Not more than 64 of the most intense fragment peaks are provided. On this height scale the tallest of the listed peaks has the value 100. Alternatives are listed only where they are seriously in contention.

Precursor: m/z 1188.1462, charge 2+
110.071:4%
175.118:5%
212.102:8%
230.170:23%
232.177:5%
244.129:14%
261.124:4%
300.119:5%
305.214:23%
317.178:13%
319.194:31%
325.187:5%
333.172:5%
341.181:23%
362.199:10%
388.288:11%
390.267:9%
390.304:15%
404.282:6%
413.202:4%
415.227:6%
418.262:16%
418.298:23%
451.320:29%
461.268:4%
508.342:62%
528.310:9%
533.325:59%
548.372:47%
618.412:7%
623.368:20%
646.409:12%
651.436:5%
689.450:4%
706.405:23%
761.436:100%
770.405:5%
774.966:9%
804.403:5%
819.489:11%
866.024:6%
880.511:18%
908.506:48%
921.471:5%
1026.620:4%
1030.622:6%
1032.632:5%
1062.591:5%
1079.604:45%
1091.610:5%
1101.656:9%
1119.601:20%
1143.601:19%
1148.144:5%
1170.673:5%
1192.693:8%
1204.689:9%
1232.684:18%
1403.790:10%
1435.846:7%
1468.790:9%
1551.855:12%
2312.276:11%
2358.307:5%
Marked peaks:
y(1) 451.32
y(2) 508.34
y(3) 623.37
y(4) 770.41
y(7) 1143.60
b(1) 418.30
b(2) 533.33
b(3) 646.41
b(4) 761.44
b(5) 908.51
b(7) 1119.60
b(8) 1232.68
y(4)-CH4SO 706.41
y(5)-CH4SO 819.49
y(7)-CH4SO 1079.60
y(8)-CH4SO 1192.69
y(10)-CH4SO 1403.79
a(1) 390.30
a(3) 618.41
a(5) 880.51
a(7) 1091.61
a(8) 1204.69
internal PN 212.10
internal PY 261.12
internal PNL 325.19
intact tag 305.21
What it could be: {"(tmtpro)-LDLDFPNLPYLM(ox)DGK(tmtpro)": "99%"}
Precursor mass error: +1.6 ppm
Intensity explained: 62%
Bonds covered: 11 of 14
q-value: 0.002
Protein's organism: Mus musculus
Order not fixed by the main ion series: P6-N7, P9-L11

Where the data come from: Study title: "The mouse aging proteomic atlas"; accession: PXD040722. The sample under study is from Mus musculus. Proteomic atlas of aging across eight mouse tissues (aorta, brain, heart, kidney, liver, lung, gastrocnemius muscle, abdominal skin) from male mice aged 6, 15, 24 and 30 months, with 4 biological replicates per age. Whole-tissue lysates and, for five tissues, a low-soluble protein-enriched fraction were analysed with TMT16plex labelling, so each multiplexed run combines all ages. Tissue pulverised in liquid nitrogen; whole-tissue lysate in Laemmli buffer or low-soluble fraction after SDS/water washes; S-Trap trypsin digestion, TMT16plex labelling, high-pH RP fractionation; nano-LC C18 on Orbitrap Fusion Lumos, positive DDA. Experimental condition: strain: C57BL/6J; genotype: wild type; mixed in run: ages 6, 15, 24 and 30 months. Digest: trypsin. MS instrument: Orbitrap Fusion Lumos.